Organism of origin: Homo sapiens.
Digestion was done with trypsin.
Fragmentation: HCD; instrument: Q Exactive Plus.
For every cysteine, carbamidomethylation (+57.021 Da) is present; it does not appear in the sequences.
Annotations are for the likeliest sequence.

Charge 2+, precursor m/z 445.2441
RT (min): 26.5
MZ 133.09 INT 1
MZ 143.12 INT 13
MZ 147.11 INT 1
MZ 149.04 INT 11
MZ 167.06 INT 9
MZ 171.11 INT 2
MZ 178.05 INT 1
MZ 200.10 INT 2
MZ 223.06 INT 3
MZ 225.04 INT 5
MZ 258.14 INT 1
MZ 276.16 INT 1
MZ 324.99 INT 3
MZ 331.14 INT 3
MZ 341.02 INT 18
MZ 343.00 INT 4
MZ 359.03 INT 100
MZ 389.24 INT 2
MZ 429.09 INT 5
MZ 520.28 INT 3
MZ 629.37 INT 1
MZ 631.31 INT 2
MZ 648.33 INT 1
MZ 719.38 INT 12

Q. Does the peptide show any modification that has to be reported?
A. No modifications to list.

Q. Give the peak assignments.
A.
* 143.12 = a(2)
* 147.11 = y(1)
* 171.11 = b(2)
* 258.14 = y(2)-18
* 276.16 = y(2)
* 389.24 = y(3)
* 520.28 = y(4)
* 631.31 = y(5)-17
* 648.33 = y(5)
* 719.38 = y(6)

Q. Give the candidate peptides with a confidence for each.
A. GIAQMLEK, 99%

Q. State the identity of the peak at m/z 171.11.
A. It is b(2) at m/z 171.11: the first 2 residues (GI), charge 1+.

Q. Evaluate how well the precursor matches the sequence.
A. Against the calculated m/z of 445.2442, the error is -0.3 ppm.